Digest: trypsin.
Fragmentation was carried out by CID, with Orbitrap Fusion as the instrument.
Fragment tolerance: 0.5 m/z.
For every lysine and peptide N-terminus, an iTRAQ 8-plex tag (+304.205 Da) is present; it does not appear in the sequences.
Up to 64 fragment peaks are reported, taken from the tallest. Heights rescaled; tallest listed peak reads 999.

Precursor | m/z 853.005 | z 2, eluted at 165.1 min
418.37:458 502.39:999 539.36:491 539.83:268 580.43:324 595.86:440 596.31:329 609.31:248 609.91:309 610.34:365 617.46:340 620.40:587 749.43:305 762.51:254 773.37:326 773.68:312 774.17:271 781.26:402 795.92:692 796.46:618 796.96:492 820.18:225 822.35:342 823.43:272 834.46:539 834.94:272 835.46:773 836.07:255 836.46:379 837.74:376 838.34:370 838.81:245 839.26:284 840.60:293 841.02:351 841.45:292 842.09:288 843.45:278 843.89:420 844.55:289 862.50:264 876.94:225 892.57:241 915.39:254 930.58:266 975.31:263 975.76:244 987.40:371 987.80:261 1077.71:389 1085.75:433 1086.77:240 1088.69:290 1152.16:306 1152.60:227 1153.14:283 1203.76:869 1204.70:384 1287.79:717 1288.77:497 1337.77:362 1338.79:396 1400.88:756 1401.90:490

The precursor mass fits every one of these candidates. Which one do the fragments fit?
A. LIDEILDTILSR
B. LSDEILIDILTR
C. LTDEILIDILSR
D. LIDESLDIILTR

Candidate B. b and y ions matched to peaks: 3 for A, 12 for B, 3 for C and 8 for D.

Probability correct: 0.99
Peak assignments: b1 (418.37) | y4 (502.39) | y5 (617.46) | b3 (620.40) | b4 (749.43) | y7 (843.45) | precursor-18(2+) (843.89) | b5 (862.50) | b6 (975.76) | y9 (1085.75) | y9+i (1086.77) | b7 (1088.69) | b8 (1203.76) | b8+i (1204.70) | y11 (1287.79) | y11+i (1288.77)